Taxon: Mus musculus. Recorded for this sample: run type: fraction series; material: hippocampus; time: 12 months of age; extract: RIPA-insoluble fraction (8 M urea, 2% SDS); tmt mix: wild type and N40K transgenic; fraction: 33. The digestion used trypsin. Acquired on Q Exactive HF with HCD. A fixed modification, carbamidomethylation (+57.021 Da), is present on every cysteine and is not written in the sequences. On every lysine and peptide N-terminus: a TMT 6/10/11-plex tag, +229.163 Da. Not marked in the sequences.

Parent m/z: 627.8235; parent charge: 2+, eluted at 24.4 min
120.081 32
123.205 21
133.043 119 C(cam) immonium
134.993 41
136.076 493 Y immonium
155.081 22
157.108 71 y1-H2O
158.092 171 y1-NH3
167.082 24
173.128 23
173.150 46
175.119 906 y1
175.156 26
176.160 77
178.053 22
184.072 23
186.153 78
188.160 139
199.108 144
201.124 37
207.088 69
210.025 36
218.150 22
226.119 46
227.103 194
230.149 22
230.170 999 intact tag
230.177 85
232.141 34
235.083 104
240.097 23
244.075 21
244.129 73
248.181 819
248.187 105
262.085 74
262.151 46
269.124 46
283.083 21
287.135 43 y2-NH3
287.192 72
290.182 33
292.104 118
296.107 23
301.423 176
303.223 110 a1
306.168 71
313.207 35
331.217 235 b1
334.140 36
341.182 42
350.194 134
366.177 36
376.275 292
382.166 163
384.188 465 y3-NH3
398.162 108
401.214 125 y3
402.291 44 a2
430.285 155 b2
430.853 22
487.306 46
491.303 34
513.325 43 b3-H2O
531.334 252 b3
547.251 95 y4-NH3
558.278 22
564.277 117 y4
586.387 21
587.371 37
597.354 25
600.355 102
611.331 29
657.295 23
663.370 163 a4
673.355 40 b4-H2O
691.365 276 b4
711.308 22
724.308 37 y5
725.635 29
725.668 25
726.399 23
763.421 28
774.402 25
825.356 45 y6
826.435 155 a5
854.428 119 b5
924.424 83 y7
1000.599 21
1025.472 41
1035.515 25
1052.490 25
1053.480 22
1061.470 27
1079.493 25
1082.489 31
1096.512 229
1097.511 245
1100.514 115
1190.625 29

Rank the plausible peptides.
TVTCYPER, high, 99%

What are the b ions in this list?
b1, b2, b3, b4 and b5.

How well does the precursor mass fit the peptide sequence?
From the calculated m/z, 627.8211, an error of +3.8 ppm follows.

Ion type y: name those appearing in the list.
y1, y3, y4, y5, y6 and y7.

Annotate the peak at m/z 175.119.
For m/z 175.119, the assignment is y1: the last residue (R), charge 1+.